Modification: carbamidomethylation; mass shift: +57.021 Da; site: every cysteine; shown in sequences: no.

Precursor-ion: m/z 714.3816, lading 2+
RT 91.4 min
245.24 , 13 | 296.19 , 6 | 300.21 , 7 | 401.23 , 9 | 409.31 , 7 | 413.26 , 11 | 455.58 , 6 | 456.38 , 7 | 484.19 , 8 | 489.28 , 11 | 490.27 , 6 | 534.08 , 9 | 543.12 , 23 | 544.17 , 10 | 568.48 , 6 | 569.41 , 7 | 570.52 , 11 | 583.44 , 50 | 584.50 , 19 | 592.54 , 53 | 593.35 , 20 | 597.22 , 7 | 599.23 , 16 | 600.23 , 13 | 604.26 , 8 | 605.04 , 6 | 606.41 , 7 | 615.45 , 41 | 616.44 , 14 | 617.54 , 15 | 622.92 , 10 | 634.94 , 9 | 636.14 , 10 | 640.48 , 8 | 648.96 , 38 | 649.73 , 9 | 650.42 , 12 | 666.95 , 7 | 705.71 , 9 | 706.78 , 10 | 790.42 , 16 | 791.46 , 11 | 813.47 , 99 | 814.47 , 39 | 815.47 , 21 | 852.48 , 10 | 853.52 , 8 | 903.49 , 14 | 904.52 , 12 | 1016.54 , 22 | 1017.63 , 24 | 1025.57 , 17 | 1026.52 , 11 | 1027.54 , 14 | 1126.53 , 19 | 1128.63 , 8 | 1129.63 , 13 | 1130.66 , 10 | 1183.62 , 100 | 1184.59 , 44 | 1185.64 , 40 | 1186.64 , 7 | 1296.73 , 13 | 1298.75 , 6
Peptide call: IMRPTDVPDTGLL 99%
Modifications: none; Elemental formula: C62H106N16O20S; Source protein: Serine/threonine-protein phosphatase PP1-beta catalytic subunit (PPP1CB, P62140); Species: Homo sapiens; Termini: one end was not made by the enzyme
What each peak is: y(2) or b(2) at 245.24, b(3) at 401.23, y(11)-H2O++ or b(11)-H2O++ at 583.44, y(11)++ or b(11)++ at 592.54, y(6)-H2O at 597.22, b(5) at 599.23, y(6) at 615.45, y(6) 13C at 616.44, b(12)++ or y(12)-H2O++ at 648.96, p-H2O++ at 705.71, b(7) at 813.47, b(7) 13C at 814.47, b(9) at 1025.57, b(9) 13C at 1026.52, y(10) at 1027.54, b(10) at 1126.53, y(11) or b(11) at 1183.62, b(12) at 1296.73

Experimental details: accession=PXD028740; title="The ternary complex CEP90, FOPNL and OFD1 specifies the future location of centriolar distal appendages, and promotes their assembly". In terms of species, the sample is from Homo sapiens. The sample: strain: HEK293 Flp-In T-REx; material: centrosome-nucleus complexes; extract: streptavidin pull-down (BioID). Protease used: trypsin. The mass spectrometer used was Orbitrap Fusion, with CID as the fragmentation method. The fragment scans are low resolution (about ±0.5 m/z).